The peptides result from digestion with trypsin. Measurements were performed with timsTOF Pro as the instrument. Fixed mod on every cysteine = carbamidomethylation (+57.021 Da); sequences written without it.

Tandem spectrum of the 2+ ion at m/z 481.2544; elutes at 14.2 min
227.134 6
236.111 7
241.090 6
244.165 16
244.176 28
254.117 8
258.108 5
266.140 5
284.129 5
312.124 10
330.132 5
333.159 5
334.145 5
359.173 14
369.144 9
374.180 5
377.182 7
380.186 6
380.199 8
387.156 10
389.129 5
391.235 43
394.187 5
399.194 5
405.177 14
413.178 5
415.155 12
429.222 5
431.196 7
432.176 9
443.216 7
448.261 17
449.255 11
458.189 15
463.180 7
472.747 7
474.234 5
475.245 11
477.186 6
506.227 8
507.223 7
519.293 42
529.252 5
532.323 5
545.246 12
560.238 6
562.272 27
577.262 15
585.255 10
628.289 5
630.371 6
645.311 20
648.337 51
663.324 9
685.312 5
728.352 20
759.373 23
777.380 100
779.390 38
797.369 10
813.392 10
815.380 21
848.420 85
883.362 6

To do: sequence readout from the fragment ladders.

Precursor: m/z 481.2544; charge: 2+; neutral mass: 960.494 Da.

y series from the C-terminal end, starting value H2O + H+ (19.018):
y2 244.165: +225.147 = a gap (could be K + P, in either order)
y3 391.235: +147.070 = F
y4 448.261: +57.026 = G
y5 519.293: +71.032 = A
y6 648.337: +129.044 = E
y7 777.380: +129.043 = E
y8 848.420: +71.040 = A
Last y ion to MH+: 113.08 = L/I

Putting the steps together: LAEEAGF<225.147>. This is not a full sequence. Leu and Ile weigh the same, so both are written L.

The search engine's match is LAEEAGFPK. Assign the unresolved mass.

225.147 = PK (calculated 225.148)
Its calculated mass is 960.492 Da, and the precursor gives 960.494.

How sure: 99%
Interpreted peaks:
  244.165 y2+
  258.108 int EAG
  330.132 int AEE
  380.186 y7-H2O++
  391.235 y3+
  405.177 int EAGF
  443.216 b4+
  448.261 y4+
  472.747 precursor-NH3++
  519.293 y5+
  648.337 y6+
  759.373 y7-H2O+
  777.380 y7+
  848.420 y8+